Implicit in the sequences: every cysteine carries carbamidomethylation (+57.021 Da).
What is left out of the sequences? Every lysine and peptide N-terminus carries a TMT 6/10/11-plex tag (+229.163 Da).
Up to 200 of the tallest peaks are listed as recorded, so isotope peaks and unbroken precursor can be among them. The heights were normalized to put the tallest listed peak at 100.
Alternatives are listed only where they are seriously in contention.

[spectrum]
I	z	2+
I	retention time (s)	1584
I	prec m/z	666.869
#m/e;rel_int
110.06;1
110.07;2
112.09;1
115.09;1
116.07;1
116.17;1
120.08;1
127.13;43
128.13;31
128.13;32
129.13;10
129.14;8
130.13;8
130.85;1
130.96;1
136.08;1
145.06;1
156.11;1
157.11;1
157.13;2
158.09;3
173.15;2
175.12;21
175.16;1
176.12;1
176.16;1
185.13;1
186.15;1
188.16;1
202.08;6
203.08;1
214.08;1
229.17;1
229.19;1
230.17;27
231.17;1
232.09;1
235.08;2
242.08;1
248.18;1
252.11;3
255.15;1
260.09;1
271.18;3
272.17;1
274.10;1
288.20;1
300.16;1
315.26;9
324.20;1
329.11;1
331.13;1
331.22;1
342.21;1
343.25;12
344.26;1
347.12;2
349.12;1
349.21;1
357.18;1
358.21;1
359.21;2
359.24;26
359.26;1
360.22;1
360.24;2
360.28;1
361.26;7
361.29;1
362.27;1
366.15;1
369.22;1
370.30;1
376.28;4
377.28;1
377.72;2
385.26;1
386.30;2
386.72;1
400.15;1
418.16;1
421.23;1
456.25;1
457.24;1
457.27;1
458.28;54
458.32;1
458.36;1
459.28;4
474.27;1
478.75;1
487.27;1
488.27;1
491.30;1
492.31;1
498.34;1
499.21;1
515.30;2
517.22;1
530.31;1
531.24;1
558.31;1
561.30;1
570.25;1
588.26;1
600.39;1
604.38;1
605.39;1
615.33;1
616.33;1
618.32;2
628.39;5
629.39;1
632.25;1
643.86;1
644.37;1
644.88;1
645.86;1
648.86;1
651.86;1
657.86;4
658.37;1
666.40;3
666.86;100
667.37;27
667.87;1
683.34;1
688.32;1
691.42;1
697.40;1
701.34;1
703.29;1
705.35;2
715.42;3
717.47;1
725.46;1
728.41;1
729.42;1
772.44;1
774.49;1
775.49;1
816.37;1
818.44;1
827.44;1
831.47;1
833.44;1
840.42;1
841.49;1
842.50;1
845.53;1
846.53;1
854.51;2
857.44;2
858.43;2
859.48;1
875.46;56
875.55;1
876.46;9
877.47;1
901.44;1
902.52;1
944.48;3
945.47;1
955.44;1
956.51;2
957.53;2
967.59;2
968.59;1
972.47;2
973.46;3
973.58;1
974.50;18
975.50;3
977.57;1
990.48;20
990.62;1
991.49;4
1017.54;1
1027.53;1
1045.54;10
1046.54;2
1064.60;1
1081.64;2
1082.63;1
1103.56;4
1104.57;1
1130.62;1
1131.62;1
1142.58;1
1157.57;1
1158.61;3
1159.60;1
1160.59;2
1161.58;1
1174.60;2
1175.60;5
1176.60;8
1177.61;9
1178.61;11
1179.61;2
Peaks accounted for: 175.12 y1 +R, 288.20 y2 +I, 359.24 y3 +A, 474.27 y4 +D, 561.30 y5 +S, 618.32 y6 +G, 705.35 y7 +S, 818.44 y8 +L, 875.46 y9 +G, 990.48 y10 +N[Deamidated], 343.25 b1 +L, 458.28 b2 +N[Deamidated], 515.30 b3 +G, 628.39 b4 +L, 715.42 b5 +S, 772.44 b6 +G, 859.48 b7 +S, 974.50 b8 +D, 1045.54 b9 +A, 1158.61 b10 +I, 157.11 y1-H2O, 158.09 y1-NH3, 271.18 y2-NH3, 342.21 y3-NH3, 456.25 y4-H2O, 457.24 y4-NH3, 688.32 y7-NH3, 857.44 y9-H2O, 858.43 y9-NH3, 972.47 y10-H2O, 973.46 y10-NH3, 697.40 b5-H2O, 1027.53 b9-H2O, 315.26 a1, 600.39 a4, 1017.54 a9, 1130.62 a10, 657.86 prec-H2O 2+, 666.86 prec 2+, 145.06 internal SG, 157.13 internal AI-CO, 185.13 internal AI, 214.08 internal SGS-H2O, 232.09 internal SGS, 242.08 internal GSD-H2O, 260.09 internal GSD, 274.10 internal SDA, 300.16 internal DAI, 331.13 internal GSDA, 347.12 internal SGSD, 112.09 imm R-NH3, 230.17 whole tag, 127.13 reporter, 128.13 reporter, 128.13 reporter, 129.13 reporter, 129.14 reporter, 130.13 reporter, 176.12 y1 13C, 231.17 whole tag 13C, 344.26 b1 13C, 360.24 y3 13C, 459.28 b2 13C, 629.39 b4 13C, 658.37 prec-H2O 2+ 13C, 667.37 prec 2+ 13C, 667.87 prec 2+ 13C2, 876.46 y9 13C, 975.50 b8 13C, 991.49 y10 13C, 1046.54 b9 13C, 1131.62 a10 13C
Sequence: LN[Deamidated]GLSGSDAIR 99%
Formula: C53[13C]4H98N15[15N]O20 | Cleavages seen: 10 of 10 | Neutral mass: 1331.723 Da | Order not fixed by the main ion series: none

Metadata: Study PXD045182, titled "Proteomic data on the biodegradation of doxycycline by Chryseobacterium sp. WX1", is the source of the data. The analysed material came from Chryseobacterium sp. P567. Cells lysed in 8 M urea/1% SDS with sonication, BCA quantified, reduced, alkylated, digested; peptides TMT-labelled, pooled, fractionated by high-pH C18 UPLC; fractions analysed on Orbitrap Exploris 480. The sample: strain: WX1; material: cells; time: 24 h; medium: doxycycline degradation medium. enzyme=trypsin. Instrument and fragmentation method: Orbitrap Exploris 480, HCD.